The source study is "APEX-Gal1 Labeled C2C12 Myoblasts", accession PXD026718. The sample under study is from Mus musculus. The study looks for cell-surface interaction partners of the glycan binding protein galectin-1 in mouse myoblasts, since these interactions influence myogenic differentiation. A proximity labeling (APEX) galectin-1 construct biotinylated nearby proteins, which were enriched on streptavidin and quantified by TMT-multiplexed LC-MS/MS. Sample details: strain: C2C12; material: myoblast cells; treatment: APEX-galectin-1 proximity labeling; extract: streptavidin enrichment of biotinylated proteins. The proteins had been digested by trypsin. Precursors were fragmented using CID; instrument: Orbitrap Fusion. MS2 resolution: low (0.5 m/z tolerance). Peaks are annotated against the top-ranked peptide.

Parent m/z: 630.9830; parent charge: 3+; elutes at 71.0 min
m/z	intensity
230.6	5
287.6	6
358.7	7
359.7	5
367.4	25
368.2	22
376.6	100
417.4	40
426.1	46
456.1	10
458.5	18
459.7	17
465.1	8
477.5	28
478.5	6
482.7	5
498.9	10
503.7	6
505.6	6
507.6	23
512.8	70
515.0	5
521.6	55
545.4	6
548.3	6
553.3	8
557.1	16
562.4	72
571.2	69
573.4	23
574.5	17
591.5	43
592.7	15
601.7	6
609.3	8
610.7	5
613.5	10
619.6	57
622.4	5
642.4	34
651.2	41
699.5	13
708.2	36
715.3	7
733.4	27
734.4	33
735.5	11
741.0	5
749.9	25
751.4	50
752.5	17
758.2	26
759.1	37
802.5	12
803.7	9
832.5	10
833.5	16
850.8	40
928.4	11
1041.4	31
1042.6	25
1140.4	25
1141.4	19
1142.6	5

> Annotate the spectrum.
| m/z | ion |
|---|---|
| 376.6 | y1 or y4^2+ |
| 571.2 | b11^2+ |
| 521.6 | b10^2+ |
| 751.4 | y4 |
| 426.1 | y5^2+ |
| 591.5 | y3 |
| 651.2 | b12^2+ |
| 850.8 | y5 |
| 708.2 | b13^2+ |
| 642.4 | b6 |
| 1041.4 | b10 |
| 477.5 | y2 |
| 1042.6 | b10 13C |
| 573.4 | y3-H2O |
| 752.5 | y4 13C |
| 833.5 | y5-NH3 |
| 928.4 | b9 |
| 456.1 | b9-H2O^2+ |
| 465.1 | b9^2+ |
| 478.5 | y2 13C |
| 482.7 | y6^2+ |

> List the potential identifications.
FNAHGDANTIVC[Carbamidomethyl]NTK[TMT6plex], probability 99%